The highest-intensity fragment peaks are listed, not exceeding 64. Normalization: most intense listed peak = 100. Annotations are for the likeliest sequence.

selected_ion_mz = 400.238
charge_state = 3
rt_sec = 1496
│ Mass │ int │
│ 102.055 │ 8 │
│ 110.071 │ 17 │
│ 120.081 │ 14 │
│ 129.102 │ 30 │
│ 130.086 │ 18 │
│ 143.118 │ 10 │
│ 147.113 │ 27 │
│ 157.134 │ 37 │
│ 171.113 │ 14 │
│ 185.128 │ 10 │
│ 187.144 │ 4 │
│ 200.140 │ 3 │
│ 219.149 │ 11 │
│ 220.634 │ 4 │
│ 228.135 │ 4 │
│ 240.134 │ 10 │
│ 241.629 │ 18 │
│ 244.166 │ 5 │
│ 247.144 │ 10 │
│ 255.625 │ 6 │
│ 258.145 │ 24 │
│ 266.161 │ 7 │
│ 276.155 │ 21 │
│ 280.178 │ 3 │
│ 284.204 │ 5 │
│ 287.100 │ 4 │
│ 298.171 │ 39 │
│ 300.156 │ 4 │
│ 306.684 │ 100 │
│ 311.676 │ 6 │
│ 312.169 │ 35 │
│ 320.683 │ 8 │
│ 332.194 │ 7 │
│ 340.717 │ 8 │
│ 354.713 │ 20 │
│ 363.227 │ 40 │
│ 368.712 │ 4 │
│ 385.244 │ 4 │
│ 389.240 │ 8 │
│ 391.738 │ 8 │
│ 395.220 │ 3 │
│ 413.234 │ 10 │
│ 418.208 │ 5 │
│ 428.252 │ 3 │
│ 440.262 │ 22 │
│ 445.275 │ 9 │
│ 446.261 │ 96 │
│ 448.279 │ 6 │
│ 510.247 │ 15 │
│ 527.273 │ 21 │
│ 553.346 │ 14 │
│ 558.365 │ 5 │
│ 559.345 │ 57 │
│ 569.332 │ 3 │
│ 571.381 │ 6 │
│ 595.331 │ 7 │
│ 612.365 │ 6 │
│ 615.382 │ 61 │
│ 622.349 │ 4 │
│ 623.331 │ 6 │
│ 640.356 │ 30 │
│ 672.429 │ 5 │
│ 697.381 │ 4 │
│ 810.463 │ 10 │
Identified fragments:
y1 +K 147.113
y2 +E 276.155
y3 +L 389.240
y4 +G 446.261
y5 +L 559.345
y5 2+ 280.178
y6 +I 672.429
b2 +HK 266.161
b3 +F 413.234
b4 +N 527.273
b5 +I 640.356
b5 2+ 320.683
b7 +LG 810.463
y1-H2O 129.102
y1-NH3 130.086
y2-H2O 258.145
y4-H2O 428.252
b3-H2O 395.220
b4-NH3 510.247
b4-NH3 2+ 255.625
b5-H2O 622.349
b5-NH3 623.331
b5-H2O 2+ 311.676
b5-NH3 2+ 312.169
b6-NH3 2+ 368.712
a5 612.365
internal LG-CO 143.118
internal LG 171.113
internal NI-CO 200.140
internal NI 228.135
internal GLE 300.156
imm E 102.055
imm H 110.071
imm F 120.081
Leading candidate: HKFNILGLEK
Confidence: very strong, 99%
Runners-up: -
Modified residues: none | Elemental formula: C56H91N15O14 | Matched intensity: 52% | Bond coverage: 8 of 9 | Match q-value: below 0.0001 | Residues whose order the peaks leave open: H1-K2

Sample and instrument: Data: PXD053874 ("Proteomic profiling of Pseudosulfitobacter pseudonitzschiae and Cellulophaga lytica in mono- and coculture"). Organisms in this study: Cellulophaga lytica and Pseudosulfitobacter pseudonitzschiae. Sample details: material: cells from agar colonies; medium: RMAR agar (1.2% agar). Proteolysis was carried out with trypsin. The instrument in this experiment was Orbitrap Exploris 480; ions were fragmented by HCD.